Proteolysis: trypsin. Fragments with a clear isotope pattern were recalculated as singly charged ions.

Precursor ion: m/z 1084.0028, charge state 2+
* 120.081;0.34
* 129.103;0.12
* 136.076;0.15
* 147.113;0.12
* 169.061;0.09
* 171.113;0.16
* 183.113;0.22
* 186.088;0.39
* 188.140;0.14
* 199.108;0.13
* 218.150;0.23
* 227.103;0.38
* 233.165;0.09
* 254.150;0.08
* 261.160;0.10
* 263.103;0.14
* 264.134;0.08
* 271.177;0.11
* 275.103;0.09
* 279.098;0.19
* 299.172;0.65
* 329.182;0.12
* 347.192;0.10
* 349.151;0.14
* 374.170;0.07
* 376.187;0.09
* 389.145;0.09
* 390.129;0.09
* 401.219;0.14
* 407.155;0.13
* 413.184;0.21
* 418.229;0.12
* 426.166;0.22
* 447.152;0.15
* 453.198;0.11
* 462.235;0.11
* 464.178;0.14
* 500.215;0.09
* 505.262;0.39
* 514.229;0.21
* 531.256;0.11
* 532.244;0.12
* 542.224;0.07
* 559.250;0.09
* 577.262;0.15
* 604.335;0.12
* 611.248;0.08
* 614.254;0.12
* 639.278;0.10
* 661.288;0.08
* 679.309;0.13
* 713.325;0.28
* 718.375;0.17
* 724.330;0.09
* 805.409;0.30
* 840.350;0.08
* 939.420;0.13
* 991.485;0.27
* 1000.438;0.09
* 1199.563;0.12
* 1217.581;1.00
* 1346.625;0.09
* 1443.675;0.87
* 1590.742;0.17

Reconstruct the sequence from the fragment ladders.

The neutral mass of the precursor (m/z 1084.0028, 2+) is 2165.991 Da.

y ions, from the C-terminus, starting at water plus a proton (19.018):
y1 147.113: +128.095 = K
y2 218.150: +71.037 = A
y3 347.192: +129.042 = E
y4 418.229: +71.037 = A
y5 505.262: +87.033 = S
y6 604.335: +99.073 = V
y7 718.375: +114.040 = N
y8 805.409: +87.034 = S
y9 991.485: +186.076 = W
y11 1217.581: +226.096 = possibly E + P (order not shown)
y12 1346.625: +129.044 = E
y13 1443.675: +97.050 = P
y14 1590.742: +147.067 = F
Last y -> MH+ (whole peptide): 576.26 = a gap, left open

The b series is read from the N-terminus and starts from a proton (1.007):
b2 171.113: +170.106 = possibly A + V, or G + L/I (order not shown)
b3 299.172: +128.059 = Q
b4 462.235: +163.063 = Y
b5 577.262: +115.027 = D
b6 724.330: +147.068 = F

That gives [170.106 Da]QYDFPE[226.096 Da]WSNVSAEAK; these steps do not settle the rest.

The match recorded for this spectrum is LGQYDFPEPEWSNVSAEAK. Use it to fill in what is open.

170.106 Da is LG, whose residues add up to 170.106.
226.096 Da is PE, whose residues add up to 226.095.
Total: 2165.991 Da calculated, 2165.991 Da from the precursor.

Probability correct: 0.99
Ion assignments: 120.081 F immonium | 129.103 y1-H2O | 136.076 Y immonium | 147.113 y1 | 171.113 b2 | 186.088 internal GQ | 199.108 internal PE-CO | 218.150 y2 | 227.103 internal PE | 263.103 internal DF | 271.177 a3 | 279.098 internal YD | 299.172 b3 | 329.182 y3-H2O | 347.192 y3 | 349.151 internal GQY | 374.170 internal FPE | 407.155 internal QYD | 413.184 internal PEW | 418.229 y4 | 426.166 internal YDF | 453.198 internal PEPE | 462.235 b4 | 464.178 internal GQYD | 500.215 internal PEWS | 505.262 y5 | 542.224 internal EPEW | 559.250 b5-H2O | 577.262 b5 | 604.335 y6 | 614.254 internal PEWSN | 639.278 internal PEPEW | 713.325 internal PEWSNV | 718.375 y7 | 724.330 b6 | 805.409 y8 | 991.485 y9 | 1199.563 y11-H2O | 1217.581 y11 | 1346.625 y12 | 1443.675 y13 | 1590.742 y14